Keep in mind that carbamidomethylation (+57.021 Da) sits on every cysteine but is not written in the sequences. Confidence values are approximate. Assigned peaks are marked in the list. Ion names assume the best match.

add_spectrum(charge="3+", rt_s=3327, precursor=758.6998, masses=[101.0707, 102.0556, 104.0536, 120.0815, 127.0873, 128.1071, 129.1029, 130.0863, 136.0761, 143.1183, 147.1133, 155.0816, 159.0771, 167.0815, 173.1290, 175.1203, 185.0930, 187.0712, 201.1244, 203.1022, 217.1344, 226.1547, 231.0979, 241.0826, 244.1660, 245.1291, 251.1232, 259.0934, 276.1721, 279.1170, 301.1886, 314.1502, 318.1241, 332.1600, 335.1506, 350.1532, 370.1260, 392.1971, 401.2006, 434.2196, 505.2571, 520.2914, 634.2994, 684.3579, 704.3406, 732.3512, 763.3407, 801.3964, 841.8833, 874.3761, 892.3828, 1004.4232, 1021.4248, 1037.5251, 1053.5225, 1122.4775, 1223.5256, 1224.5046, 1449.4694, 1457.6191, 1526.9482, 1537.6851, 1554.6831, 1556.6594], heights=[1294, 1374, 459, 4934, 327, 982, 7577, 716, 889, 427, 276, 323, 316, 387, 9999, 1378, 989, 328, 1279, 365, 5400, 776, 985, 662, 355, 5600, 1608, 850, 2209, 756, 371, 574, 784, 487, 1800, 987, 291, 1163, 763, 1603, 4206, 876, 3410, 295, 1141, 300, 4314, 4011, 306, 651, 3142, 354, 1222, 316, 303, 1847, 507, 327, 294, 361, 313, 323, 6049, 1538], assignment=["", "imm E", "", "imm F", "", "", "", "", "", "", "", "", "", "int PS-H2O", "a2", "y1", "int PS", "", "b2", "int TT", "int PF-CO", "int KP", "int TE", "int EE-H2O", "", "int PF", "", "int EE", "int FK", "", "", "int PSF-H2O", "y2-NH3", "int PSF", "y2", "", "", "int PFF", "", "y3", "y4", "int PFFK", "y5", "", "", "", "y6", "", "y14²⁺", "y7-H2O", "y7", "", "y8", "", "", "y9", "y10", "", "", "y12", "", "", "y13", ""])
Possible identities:
1. TVPFFKPSFTTEEEEAVCR [99%]
Matched intensity: 71%; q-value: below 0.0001; Measured neutral mass: 2273.078 Da; Residues the ladder does not order: T1-V2, P3-F5, S8-F9

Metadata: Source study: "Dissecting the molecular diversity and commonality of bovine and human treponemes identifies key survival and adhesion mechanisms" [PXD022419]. Sample details: material: cell pellet. The protease used was trypsin. Note that the instrument was Q Exactive.